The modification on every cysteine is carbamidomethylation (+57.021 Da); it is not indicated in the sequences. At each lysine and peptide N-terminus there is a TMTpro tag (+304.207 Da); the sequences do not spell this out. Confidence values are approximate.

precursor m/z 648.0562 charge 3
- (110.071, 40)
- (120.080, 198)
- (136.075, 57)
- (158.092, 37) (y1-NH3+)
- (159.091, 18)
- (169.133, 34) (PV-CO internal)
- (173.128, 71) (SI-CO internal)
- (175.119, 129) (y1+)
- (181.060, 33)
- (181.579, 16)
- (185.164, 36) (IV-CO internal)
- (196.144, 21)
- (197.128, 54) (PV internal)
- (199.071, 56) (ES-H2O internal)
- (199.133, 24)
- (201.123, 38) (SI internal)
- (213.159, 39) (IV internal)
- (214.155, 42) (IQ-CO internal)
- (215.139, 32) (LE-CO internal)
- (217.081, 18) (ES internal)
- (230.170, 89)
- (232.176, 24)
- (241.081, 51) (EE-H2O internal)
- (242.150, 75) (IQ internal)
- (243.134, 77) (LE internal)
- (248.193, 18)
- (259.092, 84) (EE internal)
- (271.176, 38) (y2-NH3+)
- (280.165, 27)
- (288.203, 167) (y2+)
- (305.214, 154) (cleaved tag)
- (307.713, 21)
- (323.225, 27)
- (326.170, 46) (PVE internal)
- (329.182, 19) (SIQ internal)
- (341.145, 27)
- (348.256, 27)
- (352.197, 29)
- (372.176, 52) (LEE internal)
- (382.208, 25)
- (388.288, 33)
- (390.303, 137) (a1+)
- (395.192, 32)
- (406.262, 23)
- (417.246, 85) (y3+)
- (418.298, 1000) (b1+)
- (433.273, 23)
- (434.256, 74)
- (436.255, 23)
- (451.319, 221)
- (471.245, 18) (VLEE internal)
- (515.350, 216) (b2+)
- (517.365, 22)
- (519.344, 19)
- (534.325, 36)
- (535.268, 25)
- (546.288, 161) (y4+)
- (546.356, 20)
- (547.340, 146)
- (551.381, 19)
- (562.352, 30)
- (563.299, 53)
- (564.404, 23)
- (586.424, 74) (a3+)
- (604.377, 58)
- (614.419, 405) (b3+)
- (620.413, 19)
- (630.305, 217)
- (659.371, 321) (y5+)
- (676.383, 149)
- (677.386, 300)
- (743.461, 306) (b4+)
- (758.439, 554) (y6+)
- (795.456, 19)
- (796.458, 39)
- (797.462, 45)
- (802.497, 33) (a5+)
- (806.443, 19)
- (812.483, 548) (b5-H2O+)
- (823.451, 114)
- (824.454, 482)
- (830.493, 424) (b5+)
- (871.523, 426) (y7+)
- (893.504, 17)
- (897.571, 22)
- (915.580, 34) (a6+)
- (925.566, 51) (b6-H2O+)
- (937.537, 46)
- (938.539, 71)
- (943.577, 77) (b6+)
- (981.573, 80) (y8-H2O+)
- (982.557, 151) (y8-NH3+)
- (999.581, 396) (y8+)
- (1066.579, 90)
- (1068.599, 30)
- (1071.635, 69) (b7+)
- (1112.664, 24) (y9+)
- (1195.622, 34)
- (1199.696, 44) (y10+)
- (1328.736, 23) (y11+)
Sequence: LPVESIQIVLEELR - 99%
Elemental formula: C82[13C]7H153N19[15N]2O26; Calculated mass: 1941.1471 Da; Error: -0.2 ppm; Matched intensity: 68%; Bonds covered: 13 of 13; From protein: Vacuolar protein-sorting-associated protein 25 (Vps25, Q9CQ80); Protein positions: 69-82; Order not shown by the fragments: none

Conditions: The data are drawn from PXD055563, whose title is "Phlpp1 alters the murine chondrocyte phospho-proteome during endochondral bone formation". The sample was taken from Mus musculus. The sample: material: chondrocytes; extract: total protein (unenriched); fraction: 10. Digest: trypsin. MS used: Orbitrap Fusion Lumos.